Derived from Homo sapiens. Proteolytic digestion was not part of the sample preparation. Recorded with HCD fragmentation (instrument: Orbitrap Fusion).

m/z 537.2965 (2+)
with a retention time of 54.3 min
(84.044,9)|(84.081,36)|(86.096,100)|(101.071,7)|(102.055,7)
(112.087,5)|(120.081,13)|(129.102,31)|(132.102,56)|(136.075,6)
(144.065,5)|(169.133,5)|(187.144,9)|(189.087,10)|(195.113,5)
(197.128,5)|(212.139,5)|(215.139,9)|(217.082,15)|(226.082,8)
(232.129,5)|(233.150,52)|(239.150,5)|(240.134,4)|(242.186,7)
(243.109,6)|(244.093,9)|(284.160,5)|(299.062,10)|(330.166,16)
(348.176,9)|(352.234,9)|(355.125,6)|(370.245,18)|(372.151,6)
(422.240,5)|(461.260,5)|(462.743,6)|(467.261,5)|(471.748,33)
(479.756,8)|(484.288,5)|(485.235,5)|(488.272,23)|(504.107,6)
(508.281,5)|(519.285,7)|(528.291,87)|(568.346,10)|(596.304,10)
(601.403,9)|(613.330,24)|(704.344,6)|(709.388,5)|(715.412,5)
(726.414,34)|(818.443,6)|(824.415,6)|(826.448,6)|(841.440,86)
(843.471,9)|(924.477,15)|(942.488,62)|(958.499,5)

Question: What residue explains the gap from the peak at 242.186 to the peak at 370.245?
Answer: The step is 128.059; glutamine (Q) has residue mass 128.059 and matches it.

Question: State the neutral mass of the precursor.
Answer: First m/z − 1.00728, then × 2: 1072.578 Da.

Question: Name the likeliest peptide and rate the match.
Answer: KLQNELDTL [99%]

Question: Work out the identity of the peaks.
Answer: 84.044 = immonium E-H2O, 84.081 = immonium K-NH3, 86.096 = immonium L/I, 101.071 = immonium Q, 102.055 = immonium E, 132.102 = y1, 189.087 = int. DT-CO, 215.139 = y2-H2O, 217.082 = int. DT, 226.082 = int. NE-H2O, 233.150 = y2, 242.186 = b2, 243.109 = int. QN, 244.093 = int. NE, 330.166 = y3-H2O, 348.176 = y3, 352.234 = b3-H2O, 370.245 = b3, 372.151 = int. QNE, 461.260 = y4, 462.743 = b8-H2O++, 467.261 = b4-NH3, 471.748 = b8++, 484.288 = b4, 485.235 = int. LQNE, 528.291 = p-H2O++, 596.304 = b5-NH3, 613.330 = b5, 704.344 = y6, 709.388 = b6-NH3, 726.414 = b6, 824.415 = b7-NH3, 841.440 = b7, 924.477 = b8-H2O, 942.488 = b8